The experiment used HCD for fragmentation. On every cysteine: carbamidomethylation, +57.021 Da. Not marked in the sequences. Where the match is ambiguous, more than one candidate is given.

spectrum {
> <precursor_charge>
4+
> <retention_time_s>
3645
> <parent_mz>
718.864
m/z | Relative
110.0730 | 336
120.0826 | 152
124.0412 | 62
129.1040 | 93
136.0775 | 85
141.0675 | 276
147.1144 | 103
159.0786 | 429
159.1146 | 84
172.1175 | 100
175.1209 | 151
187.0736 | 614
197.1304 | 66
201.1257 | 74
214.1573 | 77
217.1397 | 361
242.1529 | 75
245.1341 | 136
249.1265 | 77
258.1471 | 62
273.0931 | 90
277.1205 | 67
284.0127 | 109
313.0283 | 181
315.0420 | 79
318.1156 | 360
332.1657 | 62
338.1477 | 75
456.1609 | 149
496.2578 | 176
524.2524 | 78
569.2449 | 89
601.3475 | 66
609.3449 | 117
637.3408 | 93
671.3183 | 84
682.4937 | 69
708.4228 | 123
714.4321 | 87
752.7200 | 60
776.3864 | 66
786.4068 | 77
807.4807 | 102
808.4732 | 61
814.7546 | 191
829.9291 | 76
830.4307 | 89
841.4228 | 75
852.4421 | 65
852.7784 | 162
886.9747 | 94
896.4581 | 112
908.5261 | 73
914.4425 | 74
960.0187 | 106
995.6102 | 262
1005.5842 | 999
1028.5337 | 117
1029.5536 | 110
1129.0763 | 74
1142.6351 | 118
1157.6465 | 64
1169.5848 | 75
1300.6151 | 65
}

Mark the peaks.
175.1209,y1
496.2578,y4
609.3449,y5
807.4807,y7
908.5261,y8
1005.5842,y9
1142.6351,y10
637.3408,y11(2+)
829.9291,y14(2+)
1028.5337,y17(2+)
752.7200,y19(3+)
814.7546,y21(3+)
852.4421,y22(3+)
187.0736,b2
318.1156,b3
159.0786,a2
201.1257,int(LS)
217.1397,int(ML-CO)
245.1341,int(ML)
258.1471,int(SVA)
332.1657,int(MLS)
338.1477,int(AEH)
110.0730,immonium H
120.0826,immonium F
136.0775,immonium Y
830.4307,y14(2+) isotope
852.7784,y22(3+) isotope

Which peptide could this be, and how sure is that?
- GEMLSVAEHFLEQQMHPTVVISAYR - almost certain

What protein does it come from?
T-complex protein 1 subunit gamma (CCT3, P49368), residues 103 to 127.

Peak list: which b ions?
b2 and b3.

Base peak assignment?
At m/z 1005.5842 the ion is y9, which denotes the last 9 residues (PTVVISAYR), charge 1+.